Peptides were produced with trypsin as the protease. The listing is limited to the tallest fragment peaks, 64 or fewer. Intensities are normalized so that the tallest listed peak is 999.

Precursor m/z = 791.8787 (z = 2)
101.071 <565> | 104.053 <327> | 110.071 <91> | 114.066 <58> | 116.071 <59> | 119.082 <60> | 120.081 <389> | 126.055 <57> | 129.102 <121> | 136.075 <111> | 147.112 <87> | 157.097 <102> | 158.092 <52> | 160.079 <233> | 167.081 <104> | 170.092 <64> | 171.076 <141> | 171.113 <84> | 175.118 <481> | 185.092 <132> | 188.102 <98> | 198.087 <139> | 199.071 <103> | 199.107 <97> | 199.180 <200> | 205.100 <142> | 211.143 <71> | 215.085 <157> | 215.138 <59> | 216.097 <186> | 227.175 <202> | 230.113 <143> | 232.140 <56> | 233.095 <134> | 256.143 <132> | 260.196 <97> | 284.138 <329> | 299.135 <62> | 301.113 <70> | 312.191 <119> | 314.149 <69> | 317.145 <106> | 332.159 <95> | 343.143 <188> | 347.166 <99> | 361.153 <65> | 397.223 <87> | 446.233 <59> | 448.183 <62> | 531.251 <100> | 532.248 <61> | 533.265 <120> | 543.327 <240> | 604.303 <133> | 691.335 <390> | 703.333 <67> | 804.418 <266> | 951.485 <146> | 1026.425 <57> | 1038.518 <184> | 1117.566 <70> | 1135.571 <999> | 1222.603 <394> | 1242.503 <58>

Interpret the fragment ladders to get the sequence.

A precursor at m/z 791.8787 with charge 2+ means a neutral mass of 1581.743 Da.

y series | from C-terminus | start H2O + H+ (19.018):
y1 175.118: +156.100 = R
y3 347.166: +172.048 = maybe D + G; order not shown
y4 446.233: +99.067 = V
y5 533.265: +87.032 = S
y6 604.303: +71.038 = A
y7 691.335: +87.032 = S
y8 804.418: +113.083 = L/I
y9 951.485: +147.067 = F
y10 1038.518: +87.033 = S
y11 1135.571: +97.053 = P
y12 1222.603: +87.032 = S
From the final y ion to the full peptide (MH+): 360.15 = residues not identified by this step

The b-ion series, read from the N-terminus, with a start of 1.007 (one proton):
b2 233.095: +232.088 = maybe M + T; order not shown
b3 361.153: +128.058 = Q
b4 448.183: +87.030 = S

That gives <232.088>QSPSFLSASV<172.048>R; these steps do not settle the rest. I and L are not distinguished.

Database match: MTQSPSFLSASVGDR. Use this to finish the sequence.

MT weighs 232.088, for the gap of 232.088.
GD weighs 172.048, for the gap of 172.048.
Its calculated mass is 1581.746 Da, and the precursor gives 1581.743.

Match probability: 99%
Marked peaks: 175.118 y(1), 347.166 y(3), 446.233 y(4), 533.265 y(5), 604.303 y(6), 691.335 y(7), 804.418 y(8), 951.485 y(9), 1038.518 y(10), 1135.571 y(11), 1222.603 y(12), 233.095 b(2), 361.153 b(3), 448.183 b(4), 158.092 y(1)-17, 1117.566 y(11)-18, 215.085 b(2)-18, 343.143 b(3)-18, 205.100 a(2), 129.102 int(VG-28), 157.097 int(VG), 167.081 int(SP-18), 185.092 int(SP), 188.102 int(QS-28), 198.087 int(QS-18), 216.097 int(QS), 230.113 int(TQ), 299.135 int(TQS-18), 314.149 int(PSF-18), 317.145 int(TQS), 332.159 int(PSF), 101.071 immonium Q, 104.053 immonium M, 120.081 immonium F